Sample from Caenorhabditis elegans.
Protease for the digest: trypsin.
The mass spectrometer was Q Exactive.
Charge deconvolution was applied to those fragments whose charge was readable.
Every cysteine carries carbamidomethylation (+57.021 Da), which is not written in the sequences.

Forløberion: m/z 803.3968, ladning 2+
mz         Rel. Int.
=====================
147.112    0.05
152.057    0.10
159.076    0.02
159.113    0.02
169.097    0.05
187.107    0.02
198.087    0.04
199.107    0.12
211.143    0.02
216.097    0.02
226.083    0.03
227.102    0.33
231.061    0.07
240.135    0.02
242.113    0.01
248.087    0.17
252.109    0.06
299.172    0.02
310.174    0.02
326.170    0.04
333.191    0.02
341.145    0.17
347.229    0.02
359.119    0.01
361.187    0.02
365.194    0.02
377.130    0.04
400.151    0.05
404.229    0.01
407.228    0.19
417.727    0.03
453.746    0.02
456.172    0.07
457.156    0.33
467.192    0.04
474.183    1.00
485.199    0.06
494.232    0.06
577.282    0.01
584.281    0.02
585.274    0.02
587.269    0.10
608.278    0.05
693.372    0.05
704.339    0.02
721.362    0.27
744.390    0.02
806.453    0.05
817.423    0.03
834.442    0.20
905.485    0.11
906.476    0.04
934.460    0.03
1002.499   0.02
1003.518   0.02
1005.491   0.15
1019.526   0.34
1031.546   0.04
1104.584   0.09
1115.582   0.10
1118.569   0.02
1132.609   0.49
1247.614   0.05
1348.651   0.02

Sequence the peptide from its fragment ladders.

The 2+ precursor at m/z 803.3968 corresponds to a neutral mass of 1604.779 Da.

y-ion series, C-terminus onward, starting at 19.018 (water plus a proton):
y2 248.087: +229.069 = tentatively D + N, order unknown
y3 377.130: +129.043 = E
y4 474.183: +97.053 = P
y5 587.269: +113.086 = L/I
Last y ion to MH+: 1018.52 = a gap that this step does not resolve

The b-ion series, read from the N-terminus, with a start of 1.007 (one proton):
b2 252.109: +251.102 = tentatively H + N, order unknown
b3 365.194: +113.085 = L/I
b4 494.232: +129.038 = E
b5 608.278: +114.046 = N
b6 721.362: +113.084 = L/I
b7 834.442: +113.080 = L/I
b8 905.485: +71.043 = A
b9 1019.526: +114.041 = N
b10 1132.609: +113.083 = L/I

These steps get as far as [gap 251.102]LENLLANLPE[gap 229.069], leaving the gaps open. Any L could be I.

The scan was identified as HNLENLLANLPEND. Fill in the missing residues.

251.102 = HN (calculated 251.102)
229.069 = ND (calculated 229.070)
Peptide mass: 1604.779 Da (calculated).

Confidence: almost certain, 99%
Peak annotations: 199.107: int(PE-CO), 211.143: int(LP), 227.102: int(PE), 231.061: y2-NH3, 248.087: y2, 252.109: b2, 299.172: int(LAN), 341.145: int(PEN), 359.119: y3-H2O, 365.194: b3, 377.130: y3, 417.727: b7 2+, 456.172: y4-H2O, 457.156: y4-NH3, 474.183: y4, 494.232: b4, 587.269: y5, 608.278: b5, 693.372: a6, 704.339: b6-NH3, 721.362: b6, 806.453: a7, 817.423: b7-NH3, 834.442: b7, 905.485: b8, 1002.499: b9-NH3, 1019.526: b9, 1115.582: b10-NH3, 1132.609: b10